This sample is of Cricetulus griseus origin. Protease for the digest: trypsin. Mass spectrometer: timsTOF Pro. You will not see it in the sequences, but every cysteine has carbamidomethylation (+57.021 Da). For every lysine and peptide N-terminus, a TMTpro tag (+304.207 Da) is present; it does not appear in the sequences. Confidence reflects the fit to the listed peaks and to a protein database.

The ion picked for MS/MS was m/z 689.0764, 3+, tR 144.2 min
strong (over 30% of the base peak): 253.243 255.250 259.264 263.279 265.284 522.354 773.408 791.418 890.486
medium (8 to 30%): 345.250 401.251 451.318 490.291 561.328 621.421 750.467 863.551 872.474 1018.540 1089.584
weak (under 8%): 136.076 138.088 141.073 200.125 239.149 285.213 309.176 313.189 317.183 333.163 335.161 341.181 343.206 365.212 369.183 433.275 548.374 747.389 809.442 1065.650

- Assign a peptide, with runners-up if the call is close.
  QGAETVQALLEVAK
How sure: confident

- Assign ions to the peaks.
  * 451.318 = y1
* 522.354 = y2
* 621.421 = y3
* 750.467 = y4
* 863.551 = y5
* 433.275 = b1
* 490.291 = b2
* 561.328 = b3
* 791.418 = b5
* 890.486 = b6
* 1018.540 = b7
* 1089.584 = b8
* 773.408 = b5-18
* 872.474 = b6-18

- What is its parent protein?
  nucleoside diphosphate phosphatase (Entpd5, A0A9J7G2G6), residues 124 to 137 (other genes whose proteins hold it: 1).